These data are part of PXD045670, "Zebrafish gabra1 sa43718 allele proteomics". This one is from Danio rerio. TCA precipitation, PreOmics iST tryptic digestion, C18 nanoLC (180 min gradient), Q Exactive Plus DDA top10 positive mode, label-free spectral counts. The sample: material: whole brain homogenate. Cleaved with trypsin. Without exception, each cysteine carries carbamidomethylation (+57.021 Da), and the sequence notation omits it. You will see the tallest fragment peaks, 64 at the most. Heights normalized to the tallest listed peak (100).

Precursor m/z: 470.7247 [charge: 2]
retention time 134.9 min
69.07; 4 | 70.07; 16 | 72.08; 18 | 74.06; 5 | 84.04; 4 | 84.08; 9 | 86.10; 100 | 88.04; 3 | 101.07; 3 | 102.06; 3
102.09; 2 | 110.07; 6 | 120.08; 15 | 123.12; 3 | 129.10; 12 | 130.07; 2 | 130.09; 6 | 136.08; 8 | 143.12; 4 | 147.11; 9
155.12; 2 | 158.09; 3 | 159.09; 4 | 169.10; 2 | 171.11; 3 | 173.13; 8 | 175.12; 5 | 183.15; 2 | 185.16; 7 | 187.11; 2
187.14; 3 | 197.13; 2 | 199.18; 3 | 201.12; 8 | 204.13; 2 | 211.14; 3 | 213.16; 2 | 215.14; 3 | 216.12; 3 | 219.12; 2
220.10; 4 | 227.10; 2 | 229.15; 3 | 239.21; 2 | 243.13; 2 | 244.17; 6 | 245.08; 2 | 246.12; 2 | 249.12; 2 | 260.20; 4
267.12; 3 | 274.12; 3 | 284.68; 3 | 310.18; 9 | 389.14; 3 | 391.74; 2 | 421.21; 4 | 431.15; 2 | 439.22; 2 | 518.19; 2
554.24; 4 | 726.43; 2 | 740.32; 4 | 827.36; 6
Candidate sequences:
* ISWDEYK, probability 99%
Molecular formula: C44H61N9O14
Theoretical neutral mass: 939.4338 Da
Precursor error: +1.1 ppm
Residues the ladder does not order: none
Peak annotations: 86.10 -> L/I immonium, 129.10 -> y1-H2O, 147.11 -> y1, 84.08 -> K-NH3 immonium, 310.18 -> y2, 201.12 -> b2, 173.13 -> a2, 136.08 -> Y immonium, 827.36 -> y6, 130.09 -> y1-NH3, 554.24 -> y4, 84.04 -> E-H2O immonium, 159.09 -> W immonium, 740.32 -> y5, 421.21 -> y3-H2O, 102.06 -> E immonium, 389.14 -> internal-SWD, 88.04 -> D immonium, 274.12 -> internal-SW, 245.08 -> internal-DE, 439.22 -> y3, 431.15 -> internal-WDE, 518.19 -> internal-SWDE, 246.12 -> internal-SW-CO